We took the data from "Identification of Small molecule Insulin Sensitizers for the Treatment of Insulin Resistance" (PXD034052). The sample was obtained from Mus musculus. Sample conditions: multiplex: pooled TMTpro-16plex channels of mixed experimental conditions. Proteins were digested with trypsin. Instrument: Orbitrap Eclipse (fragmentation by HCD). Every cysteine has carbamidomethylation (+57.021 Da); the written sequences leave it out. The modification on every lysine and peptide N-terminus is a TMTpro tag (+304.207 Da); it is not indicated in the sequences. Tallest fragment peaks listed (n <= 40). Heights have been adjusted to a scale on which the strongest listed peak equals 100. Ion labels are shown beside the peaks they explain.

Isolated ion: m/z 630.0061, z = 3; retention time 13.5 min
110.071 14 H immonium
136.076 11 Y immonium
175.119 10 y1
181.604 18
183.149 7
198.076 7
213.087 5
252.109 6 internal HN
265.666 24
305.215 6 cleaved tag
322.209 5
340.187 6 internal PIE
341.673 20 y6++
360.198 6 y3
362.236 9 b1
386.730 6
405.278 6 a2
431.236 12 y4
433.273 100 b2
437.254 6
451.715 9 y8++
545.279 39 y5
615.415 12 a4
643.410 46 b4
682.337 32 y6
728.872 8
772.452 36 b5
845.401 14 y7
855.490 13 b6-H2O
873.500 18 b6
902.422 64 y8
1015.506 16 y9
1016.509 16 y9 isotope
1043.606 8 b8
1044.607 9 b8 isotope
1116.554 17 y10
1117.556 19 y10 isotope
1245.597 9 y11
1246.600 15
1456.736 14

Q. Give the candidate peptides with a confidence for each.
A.
1. GAPIETLGYHNAANR	99%

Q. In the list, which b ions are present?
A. b1, b2, b4, b5, b6 and b8.

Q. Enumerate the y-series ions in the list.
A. y1, y3, y4, y5, y6, y7, y8, y9, y10 and y11.

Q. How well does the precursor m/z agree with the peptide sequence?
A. The calculated m/z equals 630.0047; accordingly, the error equals +2.2 ppm.

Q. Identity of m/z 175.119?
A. The ion y1 gives the peak at m/z 175.119; it corresponds to the last residue (R), charge 1+.